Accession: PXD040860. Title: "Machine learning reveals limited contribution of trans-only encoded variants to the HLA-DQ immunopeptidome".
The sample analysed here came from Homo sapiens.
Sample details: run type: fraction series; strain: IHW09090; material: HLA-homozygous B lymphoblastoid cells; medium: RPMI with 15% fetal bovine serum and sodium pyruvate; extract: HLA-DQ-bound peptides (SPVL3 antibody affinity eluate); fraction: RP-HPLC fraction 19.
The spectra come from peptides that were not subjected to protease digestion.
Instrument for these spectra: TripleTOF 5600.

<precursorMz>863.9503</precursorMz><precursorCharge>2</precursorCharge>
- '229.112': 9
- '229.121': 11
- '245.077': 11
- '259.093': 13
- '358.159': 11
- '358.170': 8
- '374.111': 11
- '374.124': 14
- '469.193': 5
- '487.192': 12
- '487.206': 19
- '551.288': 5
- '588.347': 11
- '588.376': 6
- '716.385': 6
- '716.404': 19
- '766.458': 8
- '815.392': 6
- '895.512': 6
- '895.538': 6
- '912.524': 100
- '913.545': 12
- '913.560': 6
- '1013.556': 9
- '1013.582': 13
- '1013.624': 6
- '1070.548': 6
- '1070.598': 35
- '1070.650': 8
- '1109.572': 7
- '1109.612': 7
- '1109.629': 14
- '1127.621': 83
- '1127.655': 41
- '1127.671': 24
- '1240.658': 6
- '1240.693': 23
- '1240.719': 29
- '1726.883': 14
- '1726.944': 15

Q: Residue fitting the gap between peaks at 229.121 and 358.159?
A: Subtraction gives 129.038, which matches the residue mass of glutamate (E) (129.043).

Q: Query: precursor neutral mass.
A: The m/z less the proton mass (1.00728), all multiplied by 2, is 1725.886 Da.

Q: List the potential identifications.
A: LDEELGGTPVQSRVVQ
Reliability: 0.99
Alternative assignments: none

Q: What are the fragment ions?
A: 912.524 y8+, 1127.621 y11+, 1070.598 y10+, 1240.693 y12+, 487.206 b4+, 716.404 y6+, 1013.582 y9+, 259.093 int(EE), 229.121 b2+, 245.077 int(DE), 588.347 y5+, 358.159 b3+, 1109.612 y11-H2O+, 815.392 b8+, 895.512 y8-NH3+, 469.193 b4-H2O+

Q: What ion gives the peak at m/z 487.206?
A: m/z 487.206 is due to b4+, that is, the first 4 residues (LDEE), charge 1+.

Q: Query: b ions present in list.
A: b2, b3, b4 and b8.

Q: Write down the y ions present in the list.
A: y5, y6, y8, y9, y10, y11 and y12.